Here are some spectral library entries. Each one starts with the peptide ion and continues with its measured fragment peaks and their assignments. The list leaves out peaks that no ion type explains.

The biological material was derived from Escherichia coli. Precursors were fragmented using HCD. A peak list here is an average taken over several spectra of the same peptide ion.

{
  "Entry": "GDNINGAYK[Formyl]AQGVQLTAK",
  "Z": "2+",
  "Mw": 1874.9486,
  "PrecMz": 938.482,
  "mz": [129.102, 147.113, 173.055, 200.139, 218.150, 287.099, 319.198, 432.282, 554.219, 560.338, 625.252, 716.434, 827.455, 844.483, 915.523, 1071.612, 1234.686, 1305.705, 1362.736, 1476.776],
  "intensity": [118, 254, 119, 194, 278, 717, 329, 302, 263, 446, 382, 630, 198, 358, 1000, 778, 942, 244, 774, 591],
  "ann": ["y1-18", "y1", "b2", "y2-18", "y2", "b3", "y3", "y4", "b6-17", "y5", "b7-17", "y7", "y8-17", "y8", "y9", "y10", "y11", "y12", "y13", "y14"]
}
Probability: 99%

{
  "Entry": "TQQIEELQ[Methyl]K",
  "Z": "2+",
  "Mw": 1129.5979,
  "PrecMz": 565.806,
  "mz": [129.103, 130.087, 147.113, 230.115, 271.179, 272.160, 289.189, 358.173, 402.272, 500.237, 531.316, 660.360, 773.443, 883.494, 884.478, 901.500],
  "intensity": [1000, 386, 369, 850, 376, 305, 199, 209, 212, 179, 190, 547, 330, 166, 393, 406],
  "ann": ["y1-18", "y1-17", "y1", "b2", "y2-18", "y2-17", "y2", "b3", "y3", "internal-QIEE", "y4", "y5", "y6", "y7-18", "y7-17", "y7"]
}
Probability: 99%

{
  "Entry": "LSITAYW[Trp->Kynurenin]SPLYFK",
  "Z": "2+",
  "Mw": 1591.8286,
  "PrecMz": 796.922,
  "mz": [120.081, 129.103, 130.087, 136.076, 145.098, 147.113, 155.082, 173.092, 173.129, 183.114, 183.150, 187.145, 197.129, 201.124, 211.144, 215.139, 268.166, 284.161, 286.176, 294.182, 296.197, 298.177, 302.172, 336.156, 373.208, 374.209, 397.247, 415.255, 457.246, 468.280, 667.383, 754.415, 927.469, 944.489, 1107.552, 1178.590, 1279.638],
  "intensity": [346, 324, 218, 538, 101, 312, 119, 166, 434, 141, 217, 227, 265, 690, 245, 420, 206, 319, 116, 353, 444, 104, 202, 116, 179, 188, 159, 186, 385, 157, 1000, 770, 203, 629, 990, 721, 781],
  "ann": ["imm. F", "y1-18", "y1-17", "imm. Y", "internal-TA-28", "y1", "internal-TA-18", "internal-TA", "a2", "b2-18", "internal-PL-28", "internal-IT-28", "internal-IT-18", "b2", "internal-PL", "internal-IT", "internal-ITA-18", "internal-SIT-18", "internal-ITA", "y2", "b3-18", "internal-SPL", "internal-SIT", "internal-TAY", "internal-SITA", "internal-PLY", "b4-18", "b4", "y3", "b5-18", "y5", "y6", "y7-17", "y7", "y8", "y9", "y10"]
}
Probability: 99%